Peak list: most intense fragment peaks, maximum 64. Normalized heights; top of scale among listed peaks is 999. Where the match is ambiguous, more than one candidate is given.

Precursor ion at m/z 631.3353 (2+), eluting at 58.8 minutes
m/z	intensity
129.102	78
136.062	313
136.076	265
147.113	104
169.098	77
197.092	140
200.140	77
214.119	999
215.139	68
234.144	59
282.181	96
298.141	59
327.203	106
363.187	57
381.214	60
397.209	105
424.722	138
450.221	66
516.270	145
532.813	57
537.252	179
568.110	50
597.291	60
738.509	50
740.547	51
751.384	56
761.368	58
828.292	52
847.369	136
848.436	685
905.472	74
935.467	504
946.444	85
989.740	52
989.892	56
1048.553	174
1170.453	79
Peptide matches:
* VNISPTISSESK (very strong)
Modified residues: none
Formula: C53H92N14O21
Backbone bonds with an ion: 9 of 11
From protein: Endonuclease 8-like 3 (NEIL3, Q8TAT5)
Protein's organism: Homo sapiens
Stretches of unproven order: V1-N2, T6-I7
Assignments:
mz,ion
129.10,y1-H2O
147.11,y1
197.09,b2-NH3
214.12,b2
215.14,internal TI
234.14,y2
327.20,b3
363.19,y3
397.21,b4-NH3
424.72,y8++
450.22,y4
516.27,y10-NH3++
537.25,y5
751.38,y7
848.44,y8
935.47,y9
1048.55,y10

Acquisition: Taxonomy: Homo sapiens. Conditions of this sample: strain: MDA-MB-231; material: cell lysate; extract: RNA pull-down with biotinylated antisense probe, on-bead tryptic digest. Enzymatic digestion was performed using trypsin. The measurements used Orbitrap Exploris 480 as the mass spectrometer and HCD for fragmentation.